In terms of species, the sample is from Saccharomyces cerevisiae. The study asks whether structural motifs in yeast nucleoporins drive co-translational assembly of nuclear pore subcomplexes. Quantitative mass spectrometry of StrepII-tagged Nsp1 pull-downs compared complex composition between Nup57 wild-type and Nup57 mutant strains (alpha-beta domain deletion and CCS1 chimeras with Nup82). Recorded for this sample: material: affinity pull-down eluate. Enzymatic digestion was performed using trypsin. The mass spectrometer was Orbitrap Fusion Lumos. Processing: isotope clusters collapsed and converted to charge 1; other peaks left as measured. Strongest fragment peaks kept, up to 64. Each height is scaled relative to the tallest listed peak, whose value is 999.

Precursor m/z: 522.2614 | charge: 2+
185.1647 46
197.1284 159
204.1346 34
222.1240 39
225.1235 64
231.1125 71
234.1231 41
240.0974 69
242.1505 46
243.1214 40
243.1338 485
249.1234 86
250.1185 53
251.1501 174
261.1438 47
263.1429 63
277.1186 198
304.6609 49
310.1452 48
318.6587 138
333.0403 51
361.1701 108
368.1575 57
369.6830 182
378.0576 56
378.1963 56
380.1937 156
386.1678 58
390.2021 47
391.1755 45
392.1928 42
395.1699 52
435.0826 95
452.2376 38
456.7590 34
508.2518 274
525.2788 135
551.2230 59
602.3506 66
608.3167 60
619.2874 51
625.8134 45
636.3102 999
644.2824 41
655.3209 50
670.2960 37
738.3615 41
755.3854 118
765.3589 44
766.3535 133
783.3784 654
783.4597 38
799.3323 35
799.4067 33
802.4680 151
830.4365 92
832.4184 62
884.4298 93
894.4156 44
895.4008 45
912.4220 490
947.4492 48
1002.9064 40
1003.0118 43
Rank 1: IHEQQFEL
Posterior probability: 99%
Modified residues: none | Molecular formula: C47H70N12O15 | Matched intensity: 65% | Bonds covered: 6 of 7 | Source protein: Nucleoporin NUP82 (NUP82, P40368) | Taxon: Saccharomyces cerevisiae
Annotated peaks: {"261.1438": "y2", "251.1501": "b2", "380.1937": "b3", "508.2518": "b4", "636.3102": "b5", "318.6587": "b5++", "783.3784": "b6", "392.1928": "b6++", "912.4220": "b7", "243.1338": "y2-H2O", "390.2021": "y3-H2O", "619.2874": "b5-NH3", "310.1452": "b5-NH3++", "766.3535": "b6-NH3", "894.4156": "b7-H2O", "895.4008": "b7-NH3", "608.3167": "a5", "755.3854": "a6", "884.4298": "a7", "249.1234": "internal FE-CO", "277.1186": "internal FE", "368.1575": "internal EQQ-H2O", "386.1678": "internal EQQ", "395.1699": "internal HEQ"}